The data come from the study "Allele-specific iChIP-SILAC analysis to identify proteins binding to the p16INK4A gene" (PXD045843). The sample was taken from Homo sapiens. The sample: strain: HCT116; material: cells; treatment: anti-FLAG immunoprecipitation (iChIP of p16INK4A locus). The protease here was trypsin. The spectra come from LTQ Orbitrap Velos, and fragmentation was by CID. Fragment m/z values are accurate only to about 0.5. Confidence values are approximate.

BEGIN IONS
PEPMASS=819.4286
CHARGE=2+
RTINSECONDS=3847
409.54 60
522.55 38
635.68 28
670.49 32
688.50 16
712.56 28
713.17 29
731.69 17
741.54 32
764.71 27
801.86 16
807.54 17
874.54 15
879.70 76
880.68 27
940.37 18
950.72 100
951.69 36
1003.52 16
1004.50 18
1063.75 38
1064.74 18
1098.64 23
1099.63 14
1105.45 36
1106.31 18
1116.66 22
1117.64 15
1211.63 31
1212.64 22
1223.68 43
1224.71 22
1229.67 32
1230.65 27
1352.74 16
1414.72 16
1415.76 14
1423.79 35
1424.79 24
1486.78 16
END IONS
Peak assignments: 409.54 -> y4; 522.55 -> y5; 635.68 -> y6; 764.71 -> y7; 879.70 -> y8; 950.72 -> y9; 1063.75 -> y10; 1223.68 -> y11; 1352.74 -> y12; 1423.79 -> y13; 712.56 -> y13^2+; 688.50 -> b6; 874.54 -> b8; 1003.52 -> b9; 1116.66 -> b10; 1229.67 -> b11; 1414.72 -> b13; 670.49 -> b6-H2O; 741.54 -> b7-H2O; 1098.64 -> b10-H2O; 880.68 -> y8 isotope; 951.69 -> y9 isotope; 1064.74 -> y10 isotope; 1099.63 -> b10-H2O isotope; 1117.64 -> b10 isotope; 1224.71 -> y11 isotope; 1230.65 -> b11 isotope; 1415.76 -> b13 isotope; 1424.79 -> y13 isotope
Rank 1: TIAEC(+57.02)LADELINAAK(+6.02) [secure]
PTMs: carbamidomethylation on C5 and a heavy SILAC label on K15
Theoretical neutral mass: 1636.8438 Da
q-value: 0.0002
From protein: Small ribosomal subunit protein uS7 (RPS5, P46782)
Position in protein: 168-182
Organism: Homo sapiens
Stretches of unproven order: T1-I2, N12-A13, A14-K15